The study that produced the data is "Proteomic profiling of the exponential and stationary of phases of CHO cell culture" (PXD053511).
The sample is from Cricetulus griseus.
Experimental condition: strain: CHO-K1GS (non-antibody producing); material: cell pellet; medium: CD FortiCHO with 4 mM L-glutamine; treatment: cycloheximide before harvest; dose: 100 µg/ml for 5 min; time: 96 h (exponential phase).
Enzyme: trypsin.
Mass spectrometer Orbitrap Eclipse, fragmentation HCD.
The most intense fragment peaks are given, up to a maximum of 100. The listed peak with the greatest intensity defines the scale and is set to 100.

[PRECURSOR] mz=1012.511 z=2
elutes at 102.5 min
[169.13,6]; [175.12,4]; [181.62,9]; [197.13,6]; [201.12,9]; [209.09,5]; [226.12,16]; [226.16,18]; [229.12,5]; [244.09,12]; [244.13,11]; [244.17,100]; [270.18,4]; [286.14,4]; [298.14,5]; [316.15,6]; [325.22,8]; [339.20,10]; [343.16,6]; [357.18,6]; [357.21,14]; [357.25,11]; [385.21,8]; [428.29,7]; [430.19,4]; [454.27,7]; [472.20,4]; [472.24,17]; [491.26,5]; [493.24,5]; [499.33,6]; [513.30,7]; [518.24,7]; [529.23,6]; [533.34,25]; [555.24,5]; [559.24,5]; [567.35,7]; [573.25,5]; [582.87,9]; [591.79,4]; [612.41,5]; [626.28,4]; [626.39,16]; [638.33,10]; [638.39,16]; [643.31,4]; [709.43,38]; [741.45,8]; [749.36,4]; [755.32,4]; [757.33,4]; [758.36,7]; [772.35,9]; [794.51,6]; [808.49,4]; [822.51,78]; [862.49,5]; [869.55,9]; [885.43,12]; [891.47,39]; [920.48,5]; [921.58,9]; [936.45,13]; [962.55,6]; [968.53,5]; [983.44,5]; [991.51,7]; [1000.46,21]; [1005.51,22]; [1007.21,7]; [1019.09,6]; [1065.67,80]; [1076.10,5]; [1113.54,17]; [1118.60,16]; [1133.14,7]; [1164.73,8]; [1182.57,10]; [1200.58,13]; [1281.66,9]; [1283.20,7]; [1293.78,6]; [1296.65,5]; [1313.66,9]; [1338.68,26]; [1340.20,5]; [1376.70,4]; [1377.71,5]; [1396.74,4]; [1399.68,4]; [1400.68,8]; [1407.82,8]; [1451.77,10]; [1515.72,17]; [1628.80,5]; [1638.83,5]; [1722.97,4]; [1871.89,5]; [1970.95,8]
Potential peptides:
  DGLTGELGYLNPGVFTQSR (confidence 0.98)
Calculated mass: 2023.0011 Da | Bond coverage: 10 of 18 | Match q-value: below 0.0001 | Protein: Vitamin K-dependent gamma-carboxylase (Ggcx, G3HPZ1) | Protein's organism: Cricetulus griseus
Fragment assignments:
y8 891.47
y12 1338.68
y9 1005.51
y10 1118.60
y5 638.33
y13 1451.77
y11 1281.66
b6-18 555.24
b6 573.25
y4 491.26
y1 175.12
b3 286.14
Apparently also in the isolation window: DKLDGNELDLSLSDLNEVPVKELAALPK (3+), giving b2 244.13, y2 244.17, b3 357.21, y3 357.25, y4 428.29, b4 472.24, y5 499.33, y6 612.41, b6 643.31, y7 741.45, b7 772.35, y8 869.55, b8 885.43, b9 1000.46, y10 1065.67, b10 1113.54, y11 1164.73, b11 1200.58, y12 1293.78, b12 1313.66, y13 1407.82, b14 1515.72, b15 1628.80, y16 1722.97, b17 1871.89, b18 1970.95